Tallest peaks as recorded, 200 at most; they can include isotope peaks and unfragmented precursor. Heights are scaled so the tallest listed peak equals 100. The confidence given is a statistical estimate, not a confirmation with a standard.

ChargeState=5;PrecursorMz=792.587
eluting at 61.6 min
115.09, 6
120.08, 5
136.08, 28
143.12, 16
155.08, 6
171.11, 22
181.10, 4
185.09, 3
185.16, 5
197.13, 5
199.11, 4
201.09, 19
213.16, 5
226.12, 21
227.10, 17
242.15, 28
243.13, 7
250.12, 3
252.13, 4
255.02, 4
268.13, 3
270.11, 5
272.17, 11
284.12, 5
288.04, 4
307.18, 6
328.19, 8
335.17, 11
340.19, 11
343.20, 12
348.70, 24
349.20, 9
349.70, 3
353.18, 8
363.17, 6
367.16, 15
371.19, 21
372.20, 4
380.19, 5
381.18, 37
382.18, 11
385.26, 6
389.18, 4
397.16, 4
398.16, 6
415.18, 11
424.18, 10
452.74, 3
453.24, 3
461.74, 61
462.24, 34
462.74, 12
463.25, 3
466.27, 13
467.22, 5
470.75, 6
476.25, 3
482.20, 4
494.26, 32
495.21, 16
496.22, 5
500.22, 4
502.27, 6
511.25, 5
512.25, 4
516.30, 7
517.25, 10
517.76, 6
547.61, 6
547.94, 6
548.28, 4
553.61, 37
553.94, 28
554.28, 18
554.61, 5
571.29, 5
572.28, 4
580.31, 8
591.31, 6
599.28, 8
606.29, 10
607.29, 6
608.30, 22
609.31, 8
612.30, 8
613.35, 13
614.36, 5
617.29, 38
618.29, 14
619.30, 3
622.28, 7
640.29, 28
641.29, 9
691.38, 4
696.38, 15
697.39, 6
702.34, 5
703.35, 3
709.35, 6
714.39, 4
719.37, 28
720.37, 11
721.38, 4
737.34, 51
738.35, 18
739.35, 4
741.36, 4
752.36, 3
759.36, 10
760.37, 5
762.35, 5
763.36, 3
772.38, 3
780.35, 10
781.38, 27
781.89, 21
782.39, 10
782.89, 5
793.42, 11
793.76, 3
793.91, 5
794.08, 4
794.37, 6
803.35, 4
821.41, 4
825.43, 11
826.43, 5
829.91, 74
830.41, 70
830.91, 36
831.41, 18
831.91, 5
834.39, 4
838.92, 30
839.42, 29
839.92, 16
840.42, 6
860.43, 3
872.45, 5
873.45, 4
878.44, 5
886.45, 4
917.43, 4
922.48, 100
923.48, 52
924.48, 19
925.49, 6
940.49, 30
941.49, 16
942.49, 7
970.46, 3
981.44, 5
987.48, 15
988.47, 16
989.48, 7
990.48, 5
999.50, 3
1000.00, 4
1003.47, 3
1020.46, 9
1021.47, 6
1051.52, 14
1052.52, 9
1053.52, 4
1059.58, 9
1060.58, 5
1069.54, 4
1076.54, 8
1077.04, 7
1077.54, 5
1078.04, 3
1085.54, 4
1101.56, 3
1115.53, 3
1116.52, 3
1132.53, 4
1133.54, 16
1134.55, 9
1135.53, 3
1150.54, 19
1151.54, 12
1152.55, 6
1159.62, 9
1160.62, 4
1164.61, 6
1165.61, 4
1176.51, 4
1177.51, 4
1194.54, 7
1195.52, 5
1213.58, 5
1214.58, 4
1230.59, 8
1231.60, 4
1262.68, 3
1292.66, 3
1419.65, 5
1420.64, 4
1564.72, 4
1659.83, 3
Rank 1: GLAEPGSFLDYPSTEPQPGPELPPGDGALEPETPMLPR (confidence 90%)
Modifications: none; Calculated monoisotopic mass: 3957.8983 Da; Cleavages seen: 18 of 37; Source protein: Reticulon-1 (RTN1, Q16799); Species: Homo sapiens; Measured neutral mass: 3957.899 Da
Fragment ions: immonium F 120.08; immonium Y 136.08; a2 143.12; int(PG) 155.08; b2 171.11; int(TP-H2O) 181.10; int(PS) 185.09; int(TP) 199.11; int(AE) 201.09; int(PQ) 226.12; int(EP) 227.10; b3 242.15; int(EL) 243.13; int(PGP) 252.13; int(PGD) 270.11; y2 272.17; int(EPG) 284.12; y5^2+ 307.18; int(PEL) 340.19; a4 343.20; y6-H2O^2+ 348.70; y6-H2O^2+ 13C 349.20; y6-H2O^2+ 13C2 349.70; b4-H2O 353.18; int(PPGD) 367.16; b4 371.19; b4 13C 372.20; int(PQPG) 380.19; int(PGPE) 381.18; int(PGPE) 13C 382.18; y3 385.26; int(PGSF) 389.18; int(PGDGA) 398.16; int(PSTE) 415.18; int(PPGDG) 424.18; y8-H2O^2+ 461.74; y8-H2O^2+ 13C 462.24; y8-H2O^2+ 13C2 462.74; y8-H2O^2+ 13C3 463.25; y8^2+ 470.75; int(PGPEL) 494.26; int(PGSFL) 502.27; int(PGDGAL) 511.25; y4 516.30; int(PGPELP) 591.31; int(PQPGPE) 606.29; int(PQPGPE) 13C 607.29; b7 612.30; int(PGSFLD) 617.29; int(PGSFLD) 13C 618.29; int(PGSFLD) 13C2 619.30; int(PSTEPQ) 640.29; int(PSTEPQ) 13C 641.29; y6-H2O 696.38; y6-H2O 13C 697.39; y6 714.39; b8-H2O 741.36; b8 759.36; b8 13C 760.37; y15-H2O^2+ 781.38; y15-H2O^2+ 13C 781.89; y15-H2O^2+ 13C2 782.39; y15-H2O^2+ 13C3 782.89; y7-H2O 825.43; y7-H2O 13C 826.43; y16-H2O^2+ 829.91; y16-H2O^2+ 13C 830.41; y16-H2O^2+ 13C2 830.91; y16-H2O^2+ 13C3 831.41; y16^2+ 838.92; y16^2+ 13C 839.42; y16^2+ 13C2 839.92; y16^2+ 13C3 840.42; b9 872.45; b9 13C 873.45; y17-H2O^2+ 886.45; y8-H2O 922.48; y8-H2O 13C 923.48; y8-H2O 13C2 924.48; y8-H2O 13C3 925.49; y8 940.49; y8 13C 941.49; y8 13C2 942.49; b10 987.48; b10 13C 988.47; b10 13C2 989.48; precursor^4+ 990.48; y19-H2O^2+ 999.50; y19-H2O^2+ 13C 1000.00; y9-H2O 1051.52; y9-H2O 13C 1052.52; y9-H2O 13C2 1053.52; y9 1069.54; y21-H2O^2+ 1076.54; y21-H2O^2+ 13C 1077.04; y21-H2O^2+ 13C2 1077.54; y21-H2O^2+ 13C3 1078.04; y21^2+ 1085.54; b11-H2O 1132.53; b11 1150.54; b11 13C 1151.54; b11 13C2 1152.55; y10-H2O 1164.61; y10-H2O 13C 1165.61; y12-H2O 1292.66; b15 1564.72

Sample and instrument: Derived from Homo sapiens. Proteolysis was carried out with trypsin. Fragmentation method: HCD.